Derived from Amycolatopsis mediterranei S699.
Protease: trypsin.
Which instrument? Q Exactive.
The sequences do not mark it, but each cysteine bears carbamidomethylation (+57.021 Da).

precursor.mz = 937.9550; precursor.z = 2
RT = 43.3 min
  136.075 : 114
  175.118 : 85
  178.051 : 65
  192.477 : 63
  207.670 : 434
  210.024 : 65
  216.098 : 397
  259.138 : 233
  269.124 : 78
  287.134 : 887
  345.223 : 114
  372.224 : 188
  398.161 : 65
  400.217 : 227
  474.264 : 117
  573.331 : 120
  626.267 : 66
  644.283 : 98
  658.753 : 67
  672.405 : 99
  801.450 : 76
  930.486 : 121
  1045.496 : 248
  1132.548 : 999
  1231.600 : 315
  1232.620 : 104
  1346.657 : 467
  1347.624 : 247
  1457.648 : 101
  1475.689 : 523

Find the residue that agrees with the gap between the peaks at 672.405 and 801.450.
The peaks are 129.045 apart, matching glutamate (E) with residue mass 129.043.

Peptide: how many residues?
Number of residues: 18.

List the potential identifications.
TGGAIEDVSDEEVVEGIR - 0.99

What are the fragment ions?
y1 175.118, b3 216.098, a4 259.138, b4-H2O 269.124, b4 287.134, y3 345.223, a5 372.224, b5 400.217, y4 474.264, y5 573.331, b7-H2O 626.267, b7 644.283, y6 672.405, y7 801.450, y8 930.486, y9 1045.496, y10 1132.548, y11 1231.600, y12 1346.657, y13-H2O 1457.648, y13 1475.689

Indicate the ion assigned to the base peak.
Peak at m/z 1132.548, assigned y10: the last 10 residues (SDEEVVEGIR), charge 1+.

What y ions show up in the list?
y1, y3, y4, y5, y6, y7, y8, y9, y10, y11, y12 and y13.